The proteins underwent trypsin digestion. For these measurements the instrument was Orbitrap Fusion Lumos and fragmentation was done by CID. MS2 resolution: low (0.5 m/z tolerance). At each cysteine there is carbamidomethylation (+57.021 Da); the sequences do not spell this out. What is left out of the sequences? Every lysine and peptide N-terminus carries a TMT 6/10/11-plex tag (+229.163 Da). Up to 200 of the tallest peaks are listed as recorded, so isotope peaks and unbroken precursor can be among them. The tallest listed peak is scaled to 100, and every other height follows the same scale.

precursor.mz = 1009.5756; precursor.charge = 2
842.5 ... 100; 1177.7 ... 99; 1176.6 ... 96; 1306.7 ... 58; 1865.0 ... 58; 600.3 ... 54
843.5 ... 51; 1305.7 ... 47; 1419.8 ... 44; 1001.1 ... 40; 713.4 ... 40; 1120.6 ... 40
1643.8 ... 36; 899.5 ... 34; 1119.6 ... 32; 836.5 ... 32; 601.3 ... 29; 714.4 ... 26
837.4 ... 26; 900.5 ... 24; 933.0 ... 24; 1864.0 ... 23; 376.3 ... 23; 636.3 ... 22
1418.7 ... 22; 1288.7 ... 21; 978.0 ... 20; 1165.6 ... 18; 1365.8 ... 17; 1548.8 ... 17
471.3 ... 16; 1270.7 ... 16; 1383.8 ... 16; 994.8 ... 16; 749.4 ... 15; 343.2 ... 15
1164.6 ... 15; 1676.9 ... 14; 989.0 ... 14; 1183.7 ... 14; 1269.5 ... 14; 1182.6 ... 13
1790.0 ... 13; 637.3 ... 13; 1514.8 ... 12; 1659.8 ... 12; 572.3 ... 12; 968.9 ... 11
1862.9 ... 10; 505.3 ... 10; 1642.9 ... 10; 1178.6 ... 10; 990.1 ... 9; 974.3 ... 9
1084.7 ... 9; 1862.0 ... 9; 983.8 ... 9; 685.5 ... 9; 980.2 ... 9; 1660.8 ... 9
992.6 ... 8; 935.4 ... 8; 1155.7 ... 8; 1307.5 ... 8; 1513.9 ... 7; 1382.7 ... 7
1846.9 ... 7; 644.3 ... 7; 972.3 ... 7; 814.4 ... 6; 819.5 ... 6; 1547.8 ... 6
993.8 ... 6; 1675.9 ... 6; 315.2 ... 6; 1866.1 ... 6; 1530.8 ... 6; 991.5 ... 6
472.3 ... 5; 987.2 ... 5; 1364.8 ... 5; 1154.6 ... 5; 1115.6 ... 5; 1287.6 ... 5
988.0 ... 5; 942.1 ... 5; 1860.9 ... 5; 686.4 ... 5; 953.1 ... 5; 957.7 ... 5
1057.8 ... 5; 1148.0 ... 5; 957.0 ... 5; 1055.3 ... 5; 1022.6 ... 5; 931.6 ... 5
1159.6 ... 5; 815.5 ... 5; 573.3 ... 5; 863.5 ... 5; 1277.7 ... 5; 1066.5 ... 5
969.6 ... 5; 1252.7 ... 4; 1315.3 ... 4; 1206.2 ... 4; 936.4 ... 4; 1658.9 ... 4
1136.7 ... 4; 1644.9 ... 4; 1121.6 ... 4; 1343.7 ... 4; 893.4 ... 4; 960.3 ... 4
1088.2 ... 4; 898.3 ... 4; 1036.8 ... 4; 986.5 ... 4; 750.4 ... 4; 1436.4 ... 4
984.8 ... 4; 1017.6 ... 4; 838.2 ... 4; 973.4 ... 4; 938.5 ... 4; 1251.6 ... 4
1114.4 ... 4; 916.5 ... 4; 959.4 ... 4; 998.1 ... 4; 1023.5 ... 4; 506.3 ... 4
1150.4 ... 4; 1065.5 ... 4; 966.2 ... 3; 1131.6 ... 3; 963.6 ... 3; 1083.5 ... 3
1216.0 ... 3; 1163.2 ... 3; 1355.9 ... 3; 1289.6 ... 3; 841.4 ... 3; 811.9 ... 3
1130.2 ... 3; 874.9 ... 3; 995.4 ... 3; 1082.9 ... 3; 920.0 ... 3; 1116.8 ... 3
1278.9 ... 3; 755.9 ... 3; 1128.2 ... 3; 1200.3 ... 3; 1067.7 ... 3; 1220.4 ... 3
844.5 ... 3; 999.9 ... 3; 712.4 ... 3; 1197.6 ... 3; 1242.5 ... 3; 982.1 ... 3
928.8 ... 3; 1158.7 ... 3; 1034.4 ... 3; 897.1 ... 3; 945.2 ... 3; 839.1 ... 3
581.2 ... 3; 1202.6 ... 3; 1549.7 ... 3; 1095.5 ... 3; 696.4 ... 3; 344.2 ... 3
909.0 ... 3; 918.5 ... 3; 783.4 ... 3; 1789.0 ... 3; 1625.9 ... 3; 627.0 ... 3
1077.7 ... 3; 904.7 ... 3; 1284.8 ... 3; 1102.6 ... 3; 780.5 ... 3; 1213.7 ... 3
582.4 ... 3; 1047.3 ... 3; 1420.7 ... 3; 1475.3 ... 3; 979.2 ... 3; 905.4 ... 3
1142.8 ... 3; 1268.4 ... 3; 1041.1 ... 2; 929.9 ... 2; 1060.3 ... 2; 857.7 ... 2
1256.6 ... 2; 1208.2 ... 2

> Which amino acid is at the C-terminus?
Lysine [K].

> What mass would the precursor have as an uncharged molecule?
Neutral mass: 2017.137 Da; formula: (m/z − 1.00728) × 2.

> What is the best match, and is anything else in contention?
LQEIEGPSVSIMEK [99%]

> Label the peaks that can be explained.
315.2: a1, 343.2: b1, 376.3: y1, 471.3: b2, 472.3: b2 M+1, 505.3: y2, 506.3: y2 M+1, 572.3: a3, 600.3: b3, 636.3: y3, 685.5: a4, 696.4: b4-NH3, 713.4: b4, 749.4: y4, 750.4: y4 M+1, 836.5: y5, 842.5: b5, 843.5: b5 M+1, 899.5: b6, 900.5: b6 M+1, 918.5: y6-NH3, 1022.6: y7, 1023.5: y7 M+1, 1065.5: b8-H2O, 1066.5: b8-NH3, 1083.5: b8, 1102.6: y8-NH3, 1119.6: y8, 1158.7: y9-H2O, 1159.6: y9-NH3, 1164.6: b9-H2O, 1165.6: b9-NH3, 1176.6: y9, 1182.6: b9, 1252.7: b10-NH3, 1287.6: y10-H2O, 1288.7: y10-NH3, 1289.6: y10-NH3 M+1, 1305.7: y10, 1364.8: b11-H2O, 1365.8: b11-NH3, 1382.7: b11, 1418.7: y11, 1513.9: b12, 1547.8: y12, 1642.9: b13, 1675.9: y13